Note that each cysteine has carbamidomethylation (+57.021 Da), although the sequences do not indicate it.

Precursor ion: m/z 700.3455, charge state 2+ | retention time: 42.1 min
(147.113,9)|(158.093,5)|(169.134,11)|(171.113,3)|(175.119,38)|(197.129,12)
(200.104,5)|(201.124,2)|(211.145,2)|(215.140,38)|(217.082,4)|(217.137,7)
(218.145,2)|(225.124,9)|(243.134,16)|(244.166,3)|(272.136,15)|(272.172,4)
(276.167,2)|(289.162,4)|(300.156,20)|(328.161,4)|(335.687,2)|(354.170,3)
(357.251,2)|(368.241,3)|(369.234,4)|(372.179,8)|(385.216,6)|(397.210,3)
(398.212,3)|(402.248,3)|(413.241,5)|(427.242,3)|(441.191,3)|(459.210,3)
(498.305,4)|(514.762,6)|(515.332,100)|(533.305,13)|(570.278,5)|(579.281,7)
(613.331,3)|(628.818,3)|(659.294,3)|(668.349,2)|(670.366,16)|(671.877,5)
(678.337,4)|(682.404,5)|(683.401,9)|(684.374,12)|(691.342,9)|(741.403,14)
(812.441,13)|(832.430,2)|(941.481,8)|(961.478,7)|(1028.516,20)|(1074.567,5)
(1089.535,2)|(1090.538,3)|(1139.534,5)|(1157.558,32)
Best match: [Acetyl]-TVESEAAHGTVTR
ID confidence: favoured
Other contenders: none in contention
Measured neutral mass: 1398.676 Da
Assigned peaks:
158.093: y1-NH3
175.119: y1
201.124: int. TV
215.140: a2
217.082: int. ES
225.124: b2-H2O
243.134: b2
276.167: y2
335.687: y6 2+
354.170: b3-H2O
372.179: b3
398.212: y8-NH3 2+
459.210: b4
514.762: y10 2+
533.305: y5
570.278: y11-H2O 2+
579.281: y11 2+
628.818: y12 2+
659.294: b6
670.366: y6
691.342: precursor-H2O 2+
741.403: y7
812.441: y8
941.481: y9
1028.516: y10
1157.558: y11

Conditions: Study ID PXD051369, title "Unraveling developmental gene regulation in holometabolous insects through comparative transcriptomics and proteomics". The material is from Bombyx mori. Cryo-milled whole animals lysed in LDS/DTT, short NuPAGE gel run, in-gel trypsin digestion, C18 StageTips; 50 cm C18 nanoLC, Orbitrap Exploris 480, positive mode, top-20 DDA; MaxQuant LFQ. The sample: material: whole animal; time: pupa, day 3 post-pupation; stage: pupa. Proteolysis was carried out with trypsin. Measured on Orbitrap Exploris 480 (HCD).